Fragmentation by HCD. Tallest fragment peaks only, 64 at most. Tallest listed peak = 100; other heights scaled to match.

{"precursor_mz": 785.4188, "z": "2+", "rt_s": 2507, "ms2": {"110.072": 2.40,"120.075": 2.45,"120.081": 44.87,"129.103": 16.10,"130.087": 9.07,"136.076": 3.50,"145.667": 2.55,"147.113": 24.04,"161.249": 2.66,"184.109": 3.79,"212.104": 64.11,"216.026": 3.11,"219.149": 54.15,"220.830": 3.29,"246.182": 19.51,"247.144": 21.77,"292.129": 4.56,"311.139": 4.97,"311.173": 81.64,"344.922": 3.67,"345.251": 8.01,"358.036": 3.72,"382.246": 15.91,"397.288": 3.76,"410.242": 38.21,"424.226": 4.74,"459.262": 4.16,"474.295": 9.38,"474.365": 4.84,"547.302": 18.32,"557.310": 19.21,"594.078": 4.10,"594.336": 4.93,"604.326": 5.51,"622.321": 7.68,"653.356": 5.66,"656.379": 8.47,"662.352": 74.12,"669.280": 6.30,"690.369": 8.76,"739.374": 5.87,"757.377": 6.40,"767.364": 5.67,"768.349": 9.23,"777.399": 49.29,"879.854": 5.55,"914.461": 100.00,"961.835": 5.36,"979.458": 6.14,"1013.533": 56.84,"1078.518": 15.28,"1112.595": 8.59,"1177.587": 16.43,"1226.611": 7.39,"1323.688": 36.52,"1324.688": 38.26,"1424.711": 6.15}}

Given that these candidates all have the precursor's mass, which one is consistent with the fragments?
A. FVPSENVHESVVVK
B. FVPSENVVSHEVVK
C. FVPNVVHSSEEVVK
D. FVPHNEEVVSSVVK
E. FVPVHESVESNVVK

C, which is FVPNVVHSSEEVVK.

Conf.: very strong, 99%
Peaks accounted for: imm H 110.07, imm F 120.08, y1-H2O 129.10, y1-NH3 130.09, y1 147.11, int(PN-CO) 184.11, int(PN) 212.10, a2 219.15, y2 246.18, b2 247.14, int(VPN) 311.17, y3 345.25, int(VPNV) 410.24, y4 474.30, int(PNVVH) 547.30, b5 557.31, b6 656.38, y12^2+ 662.35, y6 690.37, y7 777.40, y8 914.46, y9 1013.53, y10 1112.60, y12 1323.69, y12 isotope 1324.69